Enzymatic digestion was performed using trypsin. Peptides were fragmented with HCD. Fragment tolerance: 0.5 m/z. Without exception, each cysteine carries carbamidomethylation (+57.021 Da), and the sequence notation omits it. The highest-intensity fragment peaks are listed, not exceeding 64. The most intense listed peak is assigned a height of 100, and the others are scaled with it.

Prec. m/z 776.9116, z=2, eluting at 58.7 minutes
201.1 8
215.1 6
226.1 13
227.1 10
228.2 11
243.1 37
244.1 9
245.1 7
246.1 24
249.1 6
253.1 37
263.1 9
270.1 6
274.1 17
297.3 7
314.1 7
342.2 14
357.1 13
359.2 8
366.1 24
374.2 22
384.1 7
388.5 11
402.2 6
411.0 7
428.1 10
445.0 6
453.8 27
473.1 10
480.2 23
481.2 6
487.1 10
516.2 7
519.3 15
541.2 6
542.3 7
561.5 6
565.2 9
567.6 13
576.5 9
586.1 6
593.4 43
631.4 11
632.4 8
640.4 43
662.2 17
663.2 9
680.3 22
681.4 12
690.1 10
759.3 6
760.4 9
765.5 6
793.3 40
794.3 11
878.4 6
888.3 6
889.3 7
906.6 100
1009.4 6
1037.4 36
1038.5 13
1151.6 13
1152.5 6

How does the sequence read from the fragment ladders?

A precursor at m/z 776.9116 with charge 2+ means a neutral mass of 1551.809 Da.

y series, read from the C-terminus, starting from water plus a proton (19.018):
y? 274.1: +255.1 = tentatively R + V, order unknown
y? 402.2: +128.1 = K/Q
y? 516.2: +114.0 = N
y? 760.4: +244.2 = tentatively D + E, or F + P, or L/I + M, or M(+15.99) + P, order unknown
The whole peptide (MH+) lies 792.4 above the last y ion, matching unidentified residues

b series, N-terminal end first, starting from the mass of a proton (1.007):
b2 253.1: +252.1 = tentatively D + H, order unknown
b3 366.1: +113.0 = L/I
b4 480.2: +114.1 = N
b5 593.4: +113.2 = L/I
b6 680.3: +86.9 = S
b7 793.3: +113.0 = L/I
b8 906.6: +113.3 = L/I
b9 1037.4: +130.8 = M
b10 1151.6: +114.2 = N

Partial sequence: [252.1]LNLSLLMN(K/Q)[255.1]. Mass does not tell L from I, so L stands for either.

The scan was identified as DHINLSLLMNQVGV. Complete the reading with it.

DH accounts for the 252.1 gap (calc. 252.086).
VGV accounts for the 255.1 gap (calc. 255.158).
Its calculated mass is 1551.808 Da, and the precursor gives 1551.809.

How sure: secure
Explained peaks: b2+ at 253.1; y3+ at 274.1; b3+ at 366.1; y4-H2O+ at 384.1; y4+ at 402.2; b8++ at 453.8; b4+ at 480.2; b4+ 13C at 481.2; y5+ at 516.2; b9++ at 519.3; a5+ at 565.2; b5+ at 593.4; b11++ at 640.4; b6-H2O+ at 662.2; b6+ at 680.3; b6+ 13C at 681.4; b12++ at 690.1; y7+ at 760.4; a7+ at 765.5; b7+ at 793.3; b7+ 13C at 794.3; a8+ at 878.4; b8-H2O+ at 888.3; b8-NH3+ at 889.3; b8+ at 906.6; a9+ at 1009.4; b9+ at 1037.4; b9+ 13C at 1038.5; b10+ at 1151.6; b10+ 13C at 1152.5